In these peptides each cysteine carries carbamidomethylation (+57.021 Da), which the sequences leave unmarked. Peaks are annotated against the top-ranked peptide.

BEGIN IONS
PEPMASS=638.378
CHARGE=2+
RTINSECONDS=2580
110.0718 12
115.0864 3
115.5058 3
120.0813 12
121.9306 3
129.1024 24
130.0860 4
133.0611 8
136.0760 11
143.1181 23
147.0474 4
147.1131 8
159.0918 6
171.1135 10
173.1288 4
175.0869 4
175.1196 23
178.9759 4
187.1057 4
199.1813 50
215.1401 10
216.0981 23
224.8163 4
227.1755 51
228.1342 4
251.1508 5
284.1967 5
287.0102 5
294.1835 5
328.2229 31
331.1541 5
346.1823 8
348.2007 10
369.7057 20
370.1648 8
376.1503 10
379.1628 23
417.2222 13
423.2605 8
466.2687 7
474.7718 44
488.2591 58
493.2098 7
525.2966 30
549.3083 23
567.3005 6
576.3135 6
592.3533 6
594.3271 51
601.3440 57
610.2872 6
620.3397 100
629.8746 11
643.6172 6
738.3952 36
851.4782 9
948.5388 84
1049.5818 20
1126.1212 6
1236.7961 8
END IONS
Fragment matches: immonium H = 110.0718 | y1 = 175.1196 | a2 = 199.1813 | int. LT = 215.1401 | b2 = 227.1755 | int. LH = 251.1508 | b3 = 328.2229 | y3 = 346.1823 | int. PLH = 348.2007 | y7^2+ = 369.7057 | y4 = 417.2222 | y9^2+ = 474.7718 | y5 = 488.2591 | y10^2+ = 525.2966 | y6 = 601.3440 | prec-17^2+ = 629.8746 | y7 = 738.3952 | y8 = 851.4782 | y9 = 948.5388 | y10 = 1049.5818
Assignment: LLTPLHLAAGNR
Probability correct: 90%
Elemental formula: C57H98N18O15 | Calculated monoisotopic mass: 1274.7459 Da | Matched intensity: 55% | Taxon: Homo sapiens | Residues whose order the peaks leave open: G10-N11

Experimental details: The specimen is from Homo sapiens. Ions fragmented via HCD.